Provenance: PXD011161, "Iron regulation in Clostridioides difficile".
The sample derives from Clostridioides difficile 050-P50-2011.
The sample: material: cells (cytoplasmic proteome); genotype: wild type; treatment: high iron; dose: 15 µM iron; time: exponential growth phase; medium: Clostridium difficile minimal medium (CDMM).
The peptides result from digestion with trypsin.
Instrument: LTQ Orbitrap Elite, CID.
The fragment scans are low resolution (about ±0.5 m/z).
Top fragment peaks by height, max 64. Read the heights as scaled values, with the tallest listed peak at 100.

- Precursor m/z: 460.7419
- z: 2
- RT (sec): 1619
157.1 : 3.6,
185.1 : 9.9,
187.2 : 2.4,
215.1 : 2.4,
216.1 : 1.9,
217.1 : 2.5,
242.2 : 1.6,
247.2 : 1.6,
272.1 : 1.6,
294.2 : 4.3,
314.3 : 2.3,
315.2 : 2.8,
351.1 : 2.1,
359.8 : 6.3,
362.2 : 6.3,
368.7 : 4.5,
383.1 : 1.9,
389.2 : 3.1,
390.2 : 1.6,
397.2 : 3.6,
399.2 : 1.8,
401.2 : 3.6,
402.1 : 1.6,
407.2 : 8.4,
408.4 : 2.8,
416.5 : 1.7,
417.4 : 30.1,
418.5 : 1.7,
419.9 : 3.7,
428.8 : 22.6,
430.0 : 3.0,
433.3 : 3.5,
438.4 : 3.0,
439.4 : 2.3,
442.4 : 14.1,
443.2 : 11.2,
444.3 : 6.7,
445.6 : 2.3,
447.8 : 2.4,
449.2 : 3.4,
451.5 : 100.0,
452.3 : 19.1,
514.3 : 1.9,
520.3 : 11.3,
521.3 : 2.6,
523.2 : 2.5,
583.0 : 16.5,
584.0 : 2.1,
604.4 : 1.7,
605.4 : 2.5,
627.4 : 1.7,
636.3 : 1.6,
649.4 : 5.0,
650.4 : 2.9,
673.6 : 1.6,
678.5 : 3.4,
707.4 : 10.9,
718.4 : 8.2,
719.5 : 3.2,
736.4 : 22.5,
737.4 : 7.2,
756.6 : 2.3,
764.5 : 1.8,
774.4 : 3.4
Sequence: SPSEIIM(+15.99)K (0.99)
PTMs: oxidation on M7
Chemical formula: C39H69N9O14S
Precursor error: +0.8 ppm
Share of listed intensity explained: 53%
Backbone bonds with an ion: 7 of 7
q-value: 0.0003
Organism: Clostridioides difficile
Peak assignments: 157.1 a2, 185.1 b2, 294.2 y2, 389.2 y3-H2O, 401.2 b4, 407.2 y3, 408.4 y3+i, 417.4 y7(2+), 451.5 parent-H2O(2+), 520.3 y4, 521.3 y4+i, 627.4 b6, 649.4 y5, 718.4 y6-H2O, 719.5 y6-H2O+i, 736.4 y6, 737.4 y6+i, 774.4 b7